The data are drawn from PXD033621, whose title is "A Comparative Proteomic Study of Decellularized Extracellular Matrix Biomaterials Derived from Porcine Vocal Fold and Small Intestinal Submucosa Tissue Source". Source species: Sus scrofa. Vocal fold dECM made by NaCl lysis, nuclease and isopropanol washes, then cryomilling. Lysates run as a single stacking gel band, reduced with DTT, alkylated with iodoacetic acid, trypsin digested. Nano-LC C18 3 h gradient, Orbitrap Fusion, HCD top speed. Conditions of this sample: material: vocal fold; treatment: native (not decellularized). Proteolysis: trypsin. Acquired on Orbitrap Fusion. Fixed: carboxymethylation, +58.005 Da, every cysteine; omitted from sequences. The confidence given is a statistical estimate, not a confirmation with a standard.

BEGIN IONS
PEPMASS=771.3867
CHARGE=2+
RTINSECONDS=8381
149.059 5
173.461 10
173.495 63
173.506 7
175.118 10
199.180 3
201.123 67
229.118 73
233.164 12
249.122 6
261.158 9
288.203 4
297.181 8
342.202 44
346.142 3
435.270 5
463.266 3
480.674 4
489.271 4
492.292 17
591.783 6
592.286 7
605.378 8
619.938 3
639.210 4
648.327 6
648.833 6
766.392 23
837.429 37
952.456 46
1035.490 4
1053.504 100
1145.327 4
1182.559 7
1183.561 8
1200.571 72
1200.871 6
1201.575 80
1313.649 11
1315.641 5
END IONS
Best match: DLLFTDACLGFLR (99%)
Modified residues: only the fixed ones; Chemical formula: C70H108N16O21S; Calculated mass: 1540.7596 Da; Mass error: -0.5 ppm; Residues the ladder does not order: D1-L2
Fragment matches:
mz,ion
175.12,y1
201.12,a2
229.12,b2
233.16,internal LF-CO
249.12,internal FT
261.16,internal LF
288.20,y2
342.20,b3
346.14,internal ACL
435.27,y3
489.27,b4
492.29,y4
591.78,y10-H2O 2+
592.29,y10-H2O 2+ isotope
605.38,y5
648.33,y11-H2O 2+
648.83,y11-H2O 2+ isotope
766.39,y6
837.43,y7
952.46,y8
1035.49,y9-H2O
1053.50,y9
1182.56,y10-H2O
1183.56,y10-H2O isotope
1200.57,y10
1201.58,y10 isotope
1313.65,y11